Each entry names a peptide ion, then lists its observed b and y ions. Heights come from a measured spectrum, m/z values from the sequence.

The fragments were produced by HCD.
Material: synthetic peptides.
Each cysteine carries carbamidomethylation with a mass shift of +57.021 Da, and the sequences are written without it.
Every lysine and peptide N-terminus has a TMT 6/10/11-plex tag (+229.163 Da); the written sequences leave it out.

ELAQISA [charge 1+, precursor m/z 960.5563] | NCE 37
[
177.0870[1.0] = y2
359.2128[40.0] = b1
472.2969[41.0] = b2
543.3340[55.0] = b3
671.3926[100.0] = b4
784.4766[38.0] = b5
871.5087[13.0] = b6
]

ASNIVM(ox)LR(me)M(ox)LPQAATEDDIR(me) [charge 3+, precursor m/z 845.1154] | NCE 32
[
189.1346[9.0] = y1
301.2073[4.0] = b1
302.2187[100.0] = y2
388.2393[1.0] = b2
417.2456[10.0] = y3
502.2823[2.0] = b3
532.2725[2.0] = y4
565.2778[3.0] = y10 2+
572.8391[2.0] = b8 2+
615.3663[3.0] = b4
702.8989[2.0] = b10 2+
714.4348[4.0] = b5
751.4252[1.0] = b11 2+
762.3629[1.0] = y6
815.4545[1.0] = b12 2+
833.4000[2.0] = y7
850.9731[2.0] = b13 2+
861.4702[2.0] = b6
886.4916[2.0] = b14 2+
904.4371[2.0] = y8
974.5542[2.0] = b7
1032.4956[1.0] = y9
1059.0503[3.0] = b17 2+
1116.5637[23.0] = b18 2+
1117.0693[22.0] = y19 2+
1129.5483[8.0] = y10
1173.1057[2.0] = b19 2+
]

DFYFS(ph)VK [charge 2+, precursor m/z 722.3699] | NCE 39
[
345.1971[65.0] = b1
376.2757[100.0] = y1
475.3441[21.0] = y2
492.2656[43.0] = b2
655.3289[35.0] = b3
802.3973[14.0] = b4
]

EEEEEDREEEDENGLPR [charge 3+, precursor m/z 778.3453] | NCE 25
[
175.1190[5.0] = y1
272.1717[14.0] = y2
359.2128[5.0] = b1
442.2773[22.0] = y4
488.2554[6.0] = b2
556.3202[13.0] = y5
573.7593[9.0] = b7 2+
617.2980[13.0] = b3
638.2806[5.0] = b8 2+
672.3129[47.0] = y11 2+
685.3628[41.0] = y6
702.8018[18.0] = b9 2+
729.8264[64.0] = y12 2+
746.3406[16.0] = b4
767.3231[20.0] = b10 2+
794.3477[16.0] = y13 2+
800.3897[9.0] = y7
824.8366[100.0] = b11 2+
858.8690[14.0] = y14 2+
875.3832[36.0] = b5
889.3579[26.0] = b12 2+
923.3903[8.0] = y15 2+
929.4323[10.0] = y8
946.3794[7.0] = b13 2+
974.8901[12.0] = b14 2+
987.9116[6.0] = y16 2+
990.4101[27.0] = b6
1031.4321[28.0] = b15 2+
1058.4749[4.0] = y9
1079.9585[5.0] = b16 2+
1187.5175[6.0] = y10
]